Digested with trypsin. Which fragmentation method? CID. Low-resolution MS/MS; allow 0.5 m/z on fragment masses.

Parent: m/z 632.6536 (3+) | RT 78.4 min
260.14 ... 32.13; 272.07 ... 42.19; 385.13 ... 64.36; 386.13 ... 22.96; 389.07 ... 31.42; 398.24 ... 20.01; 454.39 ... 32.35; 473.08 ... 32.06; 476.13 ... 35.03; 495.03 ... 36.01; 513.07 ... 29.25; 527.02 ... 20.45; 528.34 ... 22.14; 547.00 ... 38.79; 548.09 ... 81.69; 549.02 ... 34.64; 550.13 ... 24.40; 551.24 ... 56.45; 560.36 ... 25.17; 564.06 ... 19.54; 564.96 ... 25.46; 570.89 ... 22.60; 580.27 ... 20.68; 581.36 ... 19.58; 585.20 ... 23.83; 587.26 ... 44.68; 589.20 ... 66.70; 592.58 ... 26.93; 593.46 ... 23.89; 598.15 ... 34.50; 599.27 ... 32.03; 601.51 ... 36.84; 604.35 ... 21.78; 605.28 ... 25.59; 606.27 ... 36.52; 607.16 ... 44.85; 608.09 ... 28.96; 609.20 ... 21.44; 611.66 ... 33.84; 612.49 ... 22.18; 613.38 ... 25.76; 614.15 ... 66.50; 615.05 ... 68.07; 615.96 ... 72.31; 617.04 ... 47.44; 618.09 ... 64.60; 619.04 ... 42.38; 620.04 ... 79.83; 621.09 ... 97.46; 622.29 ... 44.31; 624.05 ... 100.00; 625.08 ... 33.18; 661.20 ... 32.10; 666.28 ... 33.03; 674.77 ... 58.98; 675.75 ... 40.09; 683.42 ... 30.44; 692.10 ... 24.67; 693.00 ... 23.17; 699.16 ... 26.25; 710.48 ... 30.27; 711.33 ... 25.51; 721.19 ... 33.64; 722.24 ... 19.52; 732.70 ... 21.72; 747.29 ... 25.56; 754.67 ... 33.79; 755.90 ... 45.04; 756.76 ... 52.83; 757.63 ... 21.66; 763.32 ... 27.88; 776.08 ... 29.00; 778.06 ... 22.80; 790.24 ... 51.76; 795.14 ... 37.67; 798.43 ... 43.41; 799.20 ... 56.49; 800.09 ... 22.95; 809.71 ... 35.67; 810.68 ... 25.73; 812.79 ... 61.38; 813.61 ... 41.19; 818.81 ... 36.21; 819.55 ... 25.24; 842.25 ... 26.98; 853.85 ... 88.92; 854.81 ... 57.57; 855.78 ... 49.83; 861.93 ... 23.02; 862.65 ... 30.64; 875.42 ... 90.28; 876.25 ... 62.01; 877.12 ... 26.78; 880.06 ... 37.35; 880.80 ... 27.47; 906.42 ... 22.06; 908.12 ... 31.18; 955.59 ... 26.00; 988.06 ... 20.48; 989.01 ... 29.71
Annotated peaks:
* 260.14 = y2
* 389.07 = y3
* 476.13 = y4
* 398.24 = y7^2+
* 528.34 = y9^2+
* 564.06 = y10^2+
* 799.20 = y14^2+
* 513.07 = b5
* 495.03 = b9^2+
* 551.24 = b10^2+
* 754.67 = b14^2+
* 818.81 = b15^2+
* 875.42 = b16^2+
* 272.07 = a3
Peptide: DAINVEQAFLTM(ox)ASEIK
Confidence in the match: 99%
Formula: C82H134N20O29S
Calculated monoisotopic mass: 1894.9346 Da
Error: +2.3 ppm
Intensity explained: 14%
Bond coverage: 10 of 16
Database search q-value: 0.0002
Neutral mass: 1894.939 Da